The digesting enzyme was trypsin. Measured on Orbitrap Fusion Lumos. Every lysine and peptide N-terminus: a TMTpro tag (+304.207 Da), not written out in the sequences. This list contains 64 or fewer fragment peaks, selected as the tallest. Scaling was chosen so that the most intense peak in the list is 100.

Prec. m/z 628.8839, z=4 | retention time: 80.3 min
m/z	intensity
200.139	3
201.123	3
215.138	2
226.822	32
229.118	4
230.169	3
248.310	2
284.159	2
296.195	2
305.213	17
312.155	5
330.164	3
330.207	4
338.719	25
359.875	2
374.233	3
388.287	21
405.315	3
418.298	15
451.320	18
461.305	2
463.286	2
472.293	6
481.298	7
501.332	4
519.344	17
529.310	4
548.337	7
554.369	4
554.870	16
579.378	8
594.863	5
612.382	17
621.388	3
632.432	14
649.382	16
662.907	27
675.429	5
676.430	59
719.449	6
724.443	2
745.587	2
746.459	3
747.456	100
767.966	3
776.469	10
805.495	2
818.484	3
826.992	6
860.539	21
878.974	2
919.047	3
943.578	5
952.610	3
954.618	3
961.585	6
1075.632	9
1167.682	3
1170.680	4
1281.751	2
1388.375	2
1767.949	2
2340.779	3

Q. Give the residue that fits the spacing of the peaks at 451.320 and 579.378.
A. It works out to 128.058, which fits glutamine (Q) (residue mass 128.059).

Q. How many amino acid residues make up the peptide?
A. Its length is 14 residues.

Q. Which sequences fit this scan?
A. {"LTLDITNLTDKPQK": "firm, 99%"}

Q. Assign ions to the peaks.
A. y1 = 451.320 | y2 = 579.378 | y3 = 676.430 | y3++ = 338.719 | y4++ = 554.870 | y5++ = 612.382 | y6++ = 662.907 | y7++ = 719.449 | y8++ = 776.469 | y9++ = 826.992 | b1 = 418.298 | b2 = 519.344 | b3 = 632.432 | b4 = 747.456 | b5 = 860.539 | b6 = 961.585 | b7 = 1075.632 | b11++ = 919.047 | y3-NH3++ = 330.207 | y9-NH3++ = 818.484 | b2-H2O = 501.332 | b6-H2O = 943.578 | int(LD-CO) = 201.123 | int(TL) = 215.138 | int(LD) = 229.118 | int(TLD-H2O) = 312.155 | int(TLD) = 330.164 | int(DK) = 548.337 | int(TDK) = 649.382 | intact tag = 305.213

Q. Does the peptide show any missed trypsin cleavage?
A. None.